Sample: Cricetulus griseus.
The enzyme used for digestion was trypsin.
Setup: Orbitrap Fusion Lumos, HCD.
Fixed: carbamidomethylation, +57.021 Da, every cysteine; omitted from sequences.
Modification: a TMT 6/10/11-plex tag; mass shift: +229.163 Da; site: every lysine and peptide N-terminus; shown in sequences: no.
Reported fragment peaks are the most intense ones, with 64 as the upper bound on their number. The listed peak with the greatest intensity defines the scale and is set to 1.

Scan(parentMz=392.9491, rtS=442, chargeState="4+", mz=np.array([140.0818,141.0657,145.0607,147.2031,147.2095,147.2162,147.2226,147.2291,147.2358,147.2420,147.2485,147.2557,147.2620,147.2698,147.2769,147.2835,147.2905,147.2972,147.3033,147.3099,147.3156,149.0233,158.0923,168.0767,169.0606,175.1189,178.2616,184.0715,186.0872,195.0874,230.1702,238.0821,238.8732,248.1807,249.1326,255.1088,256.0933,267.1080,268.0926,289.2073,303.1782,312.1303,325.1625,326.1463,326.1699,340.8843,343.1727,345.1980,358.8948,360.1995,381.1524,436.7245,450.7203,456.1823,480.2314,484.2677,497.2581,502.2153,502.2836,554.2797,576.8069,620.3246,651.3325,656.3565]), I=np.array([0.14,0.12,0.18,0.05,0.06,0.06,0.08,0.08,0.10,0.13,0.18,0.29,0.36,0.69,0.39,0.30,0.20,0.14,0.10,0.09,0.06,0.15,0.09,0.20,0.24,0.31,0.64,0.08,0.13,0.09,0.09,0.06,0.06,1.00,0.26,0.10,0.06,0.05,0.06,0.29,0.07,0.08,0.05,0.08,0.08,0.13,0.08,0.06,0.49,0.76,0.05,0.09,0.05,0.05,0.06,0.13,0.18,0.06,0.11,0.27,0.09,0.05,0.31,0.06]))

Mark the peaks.
175.1189 -> y1+, 303.1782 -> y2+, 360.1995 -> y3+, 497.2581 -> y4+, 249.1326 -> y4++, 554.2797 -> y5+, 651.3325 -> y6+, 326.1699 -> y6++, 502.2836 -> b3+, 158.0923 -> y1-NH3+, 343.1727 -> y3-NH3+, 480.2314 -> y4-NH3+, 484.2677 -> b3-H2O+, 230.1702 -> whole tag

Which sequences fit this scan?
QGSGSGQSPGHGQR
Confidence in the match: confident, 99%
Competing matches: none